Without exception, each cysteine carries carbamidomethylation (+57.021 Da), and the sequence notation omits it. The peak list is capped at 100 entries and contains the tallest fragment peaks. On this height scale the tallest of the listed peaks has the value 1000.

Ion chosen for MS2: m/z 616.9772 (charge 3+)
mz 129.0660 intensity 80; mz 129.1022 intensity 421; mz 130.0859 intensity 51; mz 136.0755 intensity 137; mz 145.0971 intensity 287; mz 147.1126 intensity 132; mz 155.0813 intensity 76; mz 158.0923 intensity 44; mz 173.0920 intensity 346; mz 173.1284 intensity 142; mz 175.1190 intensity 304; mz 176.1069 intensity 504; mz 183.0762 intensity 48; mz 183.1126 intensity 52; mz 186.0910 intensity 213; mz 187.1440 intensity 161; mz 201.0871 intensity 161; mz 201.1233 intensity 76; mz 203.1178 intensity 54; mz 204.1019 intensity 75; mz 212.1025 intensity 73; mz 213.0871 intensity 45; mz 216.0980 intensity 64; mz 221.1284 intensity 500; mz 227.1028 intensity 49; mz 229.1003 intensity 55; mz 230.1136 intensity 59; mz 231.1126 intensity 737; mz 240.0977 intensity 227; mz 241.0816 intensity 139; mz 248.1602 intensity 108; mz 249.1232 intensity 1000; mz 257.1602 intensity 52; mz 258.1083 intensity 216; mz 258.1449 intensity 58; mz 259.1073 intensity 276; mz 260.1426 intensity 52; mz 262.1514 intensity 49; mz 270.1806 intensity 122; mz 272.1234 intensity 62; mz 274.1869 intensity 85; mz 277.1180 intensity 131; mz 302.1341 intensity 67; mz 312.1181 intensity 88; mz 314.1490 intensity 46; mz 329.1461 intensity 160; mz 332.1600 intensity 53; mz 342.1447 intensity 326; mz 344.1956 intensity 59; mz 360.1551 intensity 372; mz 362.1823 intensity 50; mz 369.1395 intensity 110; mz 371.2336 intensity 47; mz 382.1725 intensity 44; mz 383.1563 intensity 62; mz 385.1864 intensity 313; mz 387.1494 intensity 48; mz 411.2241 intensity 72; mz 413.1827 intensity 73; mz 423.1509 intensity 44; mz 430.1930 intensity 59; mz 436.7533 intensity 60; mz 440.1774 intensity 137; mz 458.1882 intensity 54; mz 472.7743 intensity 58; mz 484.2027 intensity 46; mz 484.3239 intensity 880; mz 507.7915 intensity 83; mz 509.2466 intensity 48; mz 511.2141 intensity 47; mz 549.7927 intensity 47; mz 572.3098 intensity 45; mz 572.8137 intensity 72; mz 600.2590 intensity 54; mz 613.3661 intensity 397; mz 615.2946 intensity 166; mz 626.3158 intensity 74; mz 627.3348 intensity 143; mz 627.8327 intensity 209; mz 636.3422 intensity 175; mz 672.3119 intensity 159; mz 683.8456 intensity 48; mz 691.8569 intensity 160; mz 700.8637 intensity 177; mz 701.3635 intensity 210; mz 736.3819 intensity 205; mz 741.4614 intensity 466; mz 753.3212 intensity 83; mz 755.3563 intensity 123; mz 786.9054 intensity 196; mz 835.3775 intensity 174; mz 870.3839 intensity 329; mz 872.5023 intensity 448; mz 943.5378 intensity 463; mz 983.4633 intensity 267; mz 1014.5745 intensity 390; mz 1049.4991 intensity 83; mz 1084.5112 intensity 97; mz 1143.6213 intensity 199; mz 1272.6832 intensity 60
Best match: EFTAEQEAAMKEPIVR
Assignment confidence: almost certain, 99%
Other possibilities: none
Calculated monoisotopic mass: 1847.9087 Da
Precursor error: +0.6 ppm
Bonds covered: 13 of 15
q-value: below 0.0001
Organism: Dicentrarchus labrax
Measured neutral mass: 1847.910 Da
Order not fixed by the main ion series: E1-F2, P13-I14
Ions assigned:
175.1190 y1
274.1869 y2
484.3239 y4
613.3661 y5
741.4614 y6
371.2336 y6 2+
872.5023 y7
436.7533 y7 2+
943.5378 y8
1014.5745 y9
507.7915 y9 2+
1143.6213 y10
572.3098 y10 2+
636.3422 y11 2+
700.8637 y12 2+
736.3819 y13 2+
786.9054 y14 2+
277.1180 b2
158.0923 y1-NH3
257.1602 y2-NH3
627.3348 y11-H2O 2+
627.8327 y11-NH3 2+
691.8569 y12-H2O 2+
259.1073 b2-H2O
360.1551 b3-H2O
249.1232 a2
145.0971 int. TA-CO
155.0813 int. TA-H2O
173.0920 int. TA
183.0762 int. AE-H2O
201.0871 int. AE
227.1028 int. EP
230.1136 int. EQ-CO
240.0977 int. EQ-H2O
258.1083 int. EQ
258.1449 int. KE
260.1426 int. MK
272.1234 int. EAA
302.1341 int. TAE
329.1461 int. AEQ
369.1395 int. EQE-H2O
387.1494 int. EQE
430.1930 int. TAEQ
458.1882 int. AEQE
701.3635 y12 2+ M+1

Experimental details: In terms of species, the sample is from Dicentrarchus labrax. Liver protein extracted in urea/thiourea/CHAPS, 2-D cleanup, SP3 preparation, Trypsin/LysC digestion; nanoLC on 50 cm C18 EASY-Spray column coupled to Q Exactive, positive DDA top-10 HCD; TOP3 precursor-intensity label-free quantification. Recorded for this sample: material: liver; time: 85 days of feeding. Proteolytic enzyme: trypsin. Acquisition instrument: Q Exactive.